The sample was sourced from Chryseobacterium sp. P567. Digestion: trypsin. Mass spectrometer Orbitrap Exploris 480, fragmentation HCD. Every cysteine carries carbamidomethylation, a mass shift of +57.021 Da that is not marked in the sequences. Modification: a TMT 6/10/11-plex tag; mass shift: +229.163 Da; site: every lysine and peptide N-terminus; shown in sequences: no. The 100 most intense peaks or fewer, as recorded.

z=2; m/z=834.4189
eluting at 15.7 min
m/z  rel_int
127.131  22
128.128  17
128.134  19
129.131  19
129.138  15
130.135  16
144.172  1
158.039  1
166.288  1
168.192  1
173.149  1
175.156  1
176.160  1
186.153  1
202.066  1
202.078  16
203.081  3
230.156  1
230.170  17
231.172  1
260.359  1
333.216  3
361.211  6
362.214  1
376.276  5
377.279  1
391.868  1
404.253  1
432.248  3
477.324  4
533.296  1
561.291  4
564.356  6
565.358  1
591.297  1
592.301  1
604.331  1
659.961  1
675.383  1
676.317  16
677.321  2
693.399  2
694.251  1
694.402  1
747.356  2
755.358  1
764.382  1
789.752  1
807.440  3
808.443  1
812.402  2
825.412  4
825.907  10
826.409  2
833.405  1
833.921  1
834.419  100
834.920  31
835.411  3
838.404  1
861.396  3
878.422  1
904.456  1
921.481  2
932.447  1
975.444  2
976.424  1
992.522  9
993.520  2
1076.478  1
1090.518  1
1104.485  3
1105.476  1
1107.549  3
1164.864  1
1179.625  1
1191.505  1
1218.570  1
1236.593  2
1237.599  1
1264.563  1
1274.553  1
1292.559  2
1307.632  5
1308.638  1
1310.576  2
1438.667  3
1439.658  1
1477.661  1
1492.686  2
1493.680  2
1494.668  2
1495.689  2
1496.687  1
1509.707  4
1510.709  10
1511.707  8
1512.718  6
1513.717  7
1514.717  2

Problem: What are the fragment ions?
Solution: reporter (127.131) | reporter (128.128) | reporter (128.134) | reporter (129.131) | reporter (129.138) | reporter (130.135) | cleaved tag (230.170) | cleaved tag 13C (231.172) | a1 (333.216) | b1 (361.211) | b1 13C (362.214) | y1 (376.276) | y1 13C (377.279) | a2 (404.253) | b2 (432.248) | y2 (477.324) | a3 (533.296) | b3 (561.291) | y3 (564.356) | y3 13C (565.358) | y4-H2O (675.383) | b4 (676.317) | b4 13C (677.321) | y4 (693.399) | y4 13C (694.402) | b5 (747.356) | y5 (807.440) | y5 13C (808.443) | precursor-H2O++ (825.412) | precursor-NH3++ (825.907) | precursor-NH3++ 13C (826.409) | a6 (833.405) | precursor++ (834.419) | precursor++ 13C (834.920) | b6 (861.396) | y6-NH3 (904.456) | y6 (921.481) | b7 (975.444) | y7 (992.522) | y7 13C (993.520) | y8-NH3 (1090.518) | b8 (1104.485) | y8 (1107.549) | b9 (1191.505) | y9-H2O (1218.570) | y9 (1236.593) | y9 13C (1237.599) | a10 (1264.563) | b10-H2O (1274.553) | b10 (1292.559) | y10 (1307.632) | y10 13C (1308.638)

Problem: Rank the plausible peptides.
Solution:
  MAEDANNESTK 0.99